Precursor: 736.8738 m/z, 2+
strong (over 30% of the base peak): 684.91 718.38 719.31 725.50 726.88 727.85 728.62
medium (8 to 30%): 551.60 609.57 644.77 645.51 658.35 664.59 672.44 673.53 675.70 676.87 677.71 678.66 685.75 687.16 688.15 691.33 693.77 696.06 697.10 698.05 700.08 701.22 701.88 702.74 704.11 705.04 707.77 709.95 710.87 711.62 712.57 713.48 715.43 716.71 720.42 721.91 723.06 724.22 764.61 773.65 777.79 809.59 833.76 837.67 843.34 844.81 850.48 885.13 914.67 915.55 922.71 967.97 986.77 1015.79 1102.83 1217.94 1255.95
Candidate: SPASDTHIIFGEAK
Estimated probability: 99%
Runners-up: none found
Modifications: none | Formula: C65H101N17O22 | Monoisotopic mass: 1471.7307 Da | Error: +1.6 ppm | Matched intensity: 15% | Observed mass: 1471.733 Da
Fragment annotation: 609.57 [y11(2+)], 664.59 [y6], 727.85 [p-H2O(2+)], 809.59 [b8], 914.67 [y8], 922.71 [b9], 1015.79 [y9]

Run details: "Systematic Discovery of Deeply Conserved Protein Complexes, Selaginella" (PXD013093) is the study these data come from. The biological source of the sample is Selaginella moellendorffii. The sample: run type: fraction series; material: green tissue; extract: native protein extract, size exclusion chromatography; fraction: SEC fraction 23. Digestion: trypsin. Data acquired on Orbitrap Fusion Lumos. Fragment m/z values are accurate only to about 0.5.